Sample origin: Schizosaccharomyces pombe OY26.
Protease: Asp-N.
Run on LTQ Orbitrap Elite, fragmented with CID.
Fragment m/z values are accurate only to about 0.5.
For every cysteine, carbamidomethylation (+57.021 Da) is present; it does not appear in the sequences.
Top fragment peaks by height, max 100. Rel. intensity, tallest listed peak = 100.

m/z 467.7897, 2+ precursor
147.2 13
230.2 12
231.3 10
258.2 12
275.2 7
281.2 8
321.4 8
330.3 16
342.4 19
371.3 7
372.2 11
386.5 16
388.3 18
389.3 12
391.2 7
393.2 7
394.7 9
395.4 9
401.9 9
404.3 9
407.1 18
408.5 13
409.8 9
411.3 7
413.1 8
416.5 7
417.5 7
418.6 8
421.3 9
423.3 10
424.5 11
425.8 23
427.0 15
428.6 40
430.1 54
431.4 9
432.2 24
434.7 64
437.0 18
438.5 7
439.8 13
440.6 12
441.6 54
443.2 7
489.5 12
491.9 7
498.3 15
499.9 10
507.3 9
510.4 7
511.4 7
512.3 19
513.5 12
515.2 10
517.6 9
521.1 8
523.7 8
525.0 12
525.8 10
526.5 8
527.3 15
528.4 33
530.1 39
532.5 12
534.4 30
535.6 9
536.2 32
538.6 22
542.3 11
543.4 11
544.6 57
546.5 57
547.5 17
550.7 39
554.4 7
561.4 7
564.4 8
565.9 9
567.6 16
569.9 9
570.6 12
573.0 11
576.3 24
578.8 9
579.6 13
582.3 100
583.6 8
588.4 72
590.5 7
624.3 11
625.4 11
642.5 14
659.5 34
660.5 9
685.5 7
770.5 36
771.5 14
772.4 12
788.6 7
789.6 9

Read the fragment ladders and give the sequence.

The precursor ion (m/z 467.7897, charge 2+) has a neutral mass of 933.565 Da.

y series (read from the C-terminus; start 19.018, water plus a proton):
y1 147.2: +128.2 = K/Q
y2 275.2: +128.0 = K/Q
y3 388.3: +113.1 = L/I
y4 489.5: +101.2 = T
y5 546.5: +57.0 = G
y6 659.5: +113.0 = L/I
Remaining mass between the last y ion and MH+: 275.1 = a mass that would fit C(+57.02) + D, or F + K/Q, or K/Q + M(+15.99)

Together the steps give <275.1>LGTL(K/Q)(K/Q), with each open stretch written as its mass. Read L as L or I.

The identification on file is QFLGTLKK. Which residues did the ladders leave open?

275.1 = QF (calculated 275.127)
Peptide mass: 933.565 Da (calculated).

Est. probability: 0.98
Fragment ions: {"147.2": "y1", "275.2": "y2", "388.3": "y3", "489.5": "y4", "546.5": "y5", "659.5": "y6", "372.2": "b3-NH3", "770.5": "b7-H2O", "258.2": "b2-H2O or y2-NH3", "642.5": "b6-H2O or y6-NH3"}